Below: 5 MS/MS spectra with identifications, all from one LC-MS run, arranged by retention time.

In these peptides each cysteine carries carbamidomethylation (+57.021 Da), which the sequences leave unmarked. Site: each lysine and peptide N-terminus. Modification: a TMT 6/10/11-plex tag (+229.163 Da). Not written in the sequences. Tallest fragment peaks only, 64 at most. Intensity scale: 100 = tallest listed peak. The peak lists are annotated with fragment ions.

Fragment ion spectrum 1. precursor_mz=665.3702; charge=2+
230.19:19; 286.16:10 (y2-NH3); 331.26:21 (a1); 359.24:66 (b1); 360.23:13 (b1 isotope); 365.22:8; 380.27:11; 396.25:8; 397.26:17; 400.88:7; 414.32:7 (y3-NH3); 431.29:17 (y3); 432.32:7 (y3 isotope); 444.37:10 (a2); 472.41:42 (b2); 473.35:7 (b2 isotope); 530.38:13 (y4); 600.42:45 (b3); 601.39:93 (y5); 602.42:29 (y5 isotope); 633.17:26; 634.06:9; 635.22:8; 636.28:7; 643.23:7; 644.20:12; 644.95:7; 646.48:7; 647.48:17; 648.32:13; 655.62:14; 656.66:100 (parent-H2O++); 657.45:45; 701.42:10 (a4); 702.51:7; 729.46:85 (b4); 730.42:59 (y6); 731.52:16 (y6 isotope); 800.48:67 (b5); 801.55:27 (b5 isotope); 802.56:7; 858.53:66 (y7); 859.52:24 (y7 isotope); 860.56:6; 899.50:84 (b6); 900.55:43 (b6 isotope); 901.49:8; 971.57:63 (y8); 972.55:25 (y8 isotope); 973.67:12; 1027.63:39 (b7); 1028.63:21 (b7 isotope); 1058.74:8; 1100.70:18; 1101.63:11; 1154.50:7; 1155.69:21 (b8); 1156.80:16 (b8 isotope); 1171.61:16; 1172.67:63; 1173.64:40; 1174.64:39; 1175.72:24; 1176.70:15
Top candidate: EIQEAVQQR
P(correct): 99%
Elemental formula: C53[13C]4H97N16[15N]O19
Monoisotopic mass: 1328.7251 Da
Explained intensity: 69%

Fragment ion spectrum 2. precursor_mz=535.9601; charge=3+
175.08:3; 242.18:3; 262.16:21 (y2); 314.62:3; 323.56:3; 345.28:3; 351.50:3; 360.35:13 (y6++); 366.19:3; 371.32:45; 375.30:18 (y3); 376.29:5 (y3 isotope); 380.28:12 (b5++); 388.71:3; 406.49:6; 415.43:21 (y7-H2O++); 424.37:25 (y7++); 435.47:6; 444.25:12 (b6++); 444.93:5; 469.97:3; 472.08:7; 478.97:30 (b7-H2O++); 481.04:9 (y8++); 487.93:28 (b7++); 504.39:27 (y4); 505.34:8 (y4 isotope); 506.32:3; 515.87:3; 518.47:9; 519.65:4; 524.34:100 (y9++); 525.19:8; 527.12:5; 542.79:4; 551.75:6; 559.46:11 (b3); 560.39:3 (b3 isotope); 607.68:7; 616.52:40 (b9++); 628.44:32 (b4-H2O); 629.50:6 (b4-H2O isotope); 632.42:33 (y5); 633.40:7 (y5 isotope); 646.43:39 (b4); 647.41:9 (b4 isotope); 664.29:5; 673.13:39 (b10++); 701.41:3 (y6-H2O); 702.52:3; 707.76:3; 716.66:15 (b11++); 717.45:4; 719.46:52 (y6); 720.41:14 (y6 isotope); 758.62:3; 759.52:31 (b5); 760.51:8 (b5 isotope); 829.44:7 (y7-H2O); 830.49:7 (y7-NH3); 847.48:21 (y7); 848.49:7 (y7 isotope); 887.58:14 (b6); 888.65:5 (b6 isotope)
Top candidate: ESLSIQSQELSR
P(correct): 99%
Elemental formula: C64[13C]4H117N18[15N]O25
Monoisotopic mass: 1604.8573 Da
Explained intensity: 82%

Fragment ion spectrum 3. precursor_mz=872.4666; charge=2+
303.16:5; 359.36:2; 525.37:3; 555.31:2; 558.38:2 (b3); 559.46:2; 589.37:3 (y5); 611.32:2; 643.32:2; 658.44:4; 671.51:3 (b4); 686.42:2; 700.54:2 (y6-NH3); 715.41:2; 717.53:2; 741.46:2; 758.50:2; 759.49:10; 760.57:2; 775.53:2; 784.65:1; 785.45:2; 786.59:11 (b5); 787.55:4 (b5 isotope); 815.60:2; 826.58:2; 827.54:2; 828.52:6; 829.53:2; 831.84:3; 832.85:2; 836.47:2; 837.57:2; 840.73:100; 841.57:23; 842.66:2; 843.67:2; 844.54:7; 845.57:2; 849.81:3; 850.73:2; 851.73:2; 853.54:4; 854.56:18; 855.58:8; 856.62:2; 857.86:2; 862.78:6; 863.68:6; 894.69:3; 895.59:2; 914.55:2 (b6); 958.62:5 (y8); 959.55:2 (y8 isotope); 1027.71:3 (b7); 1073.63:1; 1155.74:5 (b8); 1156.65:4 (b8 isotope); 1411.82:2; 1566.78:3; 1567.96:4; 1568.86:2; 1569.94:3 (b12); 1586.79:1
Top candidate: EAQIDQIQPGLM[Oxidation]R
P(correct): 90%
Elemental formula: C71[13C]4H127N20[15N]O24S
Monoisotopic mass: 1742.9188 Da
Explained intensity: 15%

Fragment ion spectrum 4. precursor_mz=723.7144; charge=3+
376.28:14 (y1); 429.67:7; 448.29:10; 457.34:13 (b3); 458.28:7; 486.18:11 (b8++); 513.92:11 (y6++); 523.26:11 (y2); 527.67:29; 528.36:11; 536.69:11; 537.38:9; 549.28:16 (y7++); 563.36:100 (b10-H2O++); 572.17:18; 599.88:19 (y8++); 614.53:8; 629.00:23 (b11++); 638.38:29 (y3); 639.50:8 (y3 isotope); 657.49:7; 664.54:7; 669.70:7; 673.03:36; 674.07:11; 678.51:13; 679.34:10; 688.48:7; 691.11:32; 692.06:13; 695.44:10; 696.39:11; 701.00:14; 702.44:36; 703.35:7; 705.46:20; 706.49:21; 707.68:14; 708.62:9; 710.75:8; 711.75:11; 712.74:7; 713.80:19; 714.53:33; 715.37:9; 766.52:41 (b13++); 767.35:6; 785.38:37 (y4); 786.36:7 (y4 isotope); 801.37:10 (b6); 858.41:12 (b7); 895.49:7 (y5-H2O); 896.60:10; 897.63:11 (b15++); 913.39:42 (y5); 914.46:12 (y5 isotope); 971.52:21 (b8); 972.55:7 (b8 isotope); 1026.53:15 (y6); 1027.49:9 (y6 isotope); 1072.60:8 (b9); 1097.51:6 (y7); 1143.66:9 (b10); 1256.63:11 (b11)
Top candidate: VAGTDQGITALQM[Oxidation]DM[Oxidation]K
P(correct): 99%
Elemental formula: C85[13C]8H159N21[15N]2O31S2
Monoisotopic mass: 2168.1223 Da
Explained intensity: 51%

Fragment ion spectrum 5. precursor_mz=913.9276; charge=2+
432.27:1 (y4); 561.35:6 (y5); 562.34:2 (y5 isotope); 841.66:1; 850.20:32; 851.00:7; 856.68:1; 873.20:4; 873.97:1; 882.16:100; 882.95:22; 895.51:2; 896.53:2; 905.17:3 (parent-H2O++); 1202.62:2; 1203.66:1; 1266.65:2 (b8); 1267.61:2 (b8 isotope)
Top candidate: M[Oxidation]STYLM[Oxidation]YDEGLSR
P(correct): 90%
Elemental formula: C75[13C]4H124N17[15N]O27S2
Monoisotopic mass: 1825.8429 Da
Explained intensity: 8%

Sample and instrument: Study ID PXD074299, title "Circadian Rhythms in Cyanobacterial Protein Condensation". The sample was taken from Synechococcus elongatus PCC 7942 = FACHB-805. The study asks how the circadian clock controls glycogen metabolism in the cyanobacterium Synechococcus elongatus PCC 7942, focusing on rhythmic condensation of glycogen synthase GlgA. Cells collected at dawn and dusk were separated into insoluble pellet and soluble supernatant fractions, and their proteomes were compared by TMT-labelled quantitative proteomics. The sample: strain: PCC 7942; time: dawn; extract: insoluble pellet fraction. Cleaved with trypsin. Spectra were acquired by CID fragmentation; the instrument was Orbitrap Fusion Lumos. Fragment tolerance: 0.5 m/z.